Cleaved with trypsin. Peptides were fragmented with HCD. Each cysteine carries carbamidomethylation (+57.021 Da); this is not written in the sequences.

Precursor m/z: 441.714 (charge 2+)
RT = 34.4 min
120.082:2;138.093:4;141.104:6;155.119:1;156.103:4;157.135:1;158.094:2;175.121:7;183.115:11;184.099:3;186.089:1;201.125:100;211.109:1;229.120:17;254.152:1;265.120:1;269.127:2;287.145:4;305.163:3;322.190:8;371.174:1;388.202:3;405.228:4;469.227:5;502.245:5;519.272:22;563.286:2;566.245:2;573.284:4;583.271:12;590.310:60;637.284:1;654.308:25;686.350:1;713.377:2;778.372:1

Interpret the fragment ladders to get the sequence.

The precursor m/z of 441.714 at charge 2+ translates to a neutral mass of 881.413 Da.

Start at 19.018 (water plus a proton) and follow the y series from the C-terminus:
y1 175.121: +156.103 = R
y2 322.190: +147.069 = F
y3 469.227: +147.037 = M(+15.99)
y4 583.271: +114.044 = N
y5 654.308: +71.037 = A
Delta mass, final y ion to intact peptide (MH+): 228.11 = possibly D + L/I, or E + V, or M + P (order not shown)

Together the steps give <gap 228.11>ANM(+15.99)FR, with each open stretch written as its mass.

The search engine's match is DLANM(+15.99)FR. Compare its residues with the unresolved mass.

DL accounts for the 228.11 gap (calc. 228.111).
Peptide mass: 881.407 Da (calculated).

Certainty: 99%
Peak assignments: a2 = 201.125, y5-CH4SO = 590.310, y5 = 654.308, y4-CH4SO = 519.272, b2 = 229.120, y4 = 583.271, y2 = 322.190, y1 = 175.121, y3 = 469.227, y3-CH4SO = 405.228, y2-NH3 = 305.163, y1-NH3 = 158.094, y4-NH3 = 566.245, F immonium = 120.082, y5-NH3 = 637.284, int AN = 186.089, b2-H2O = 211.109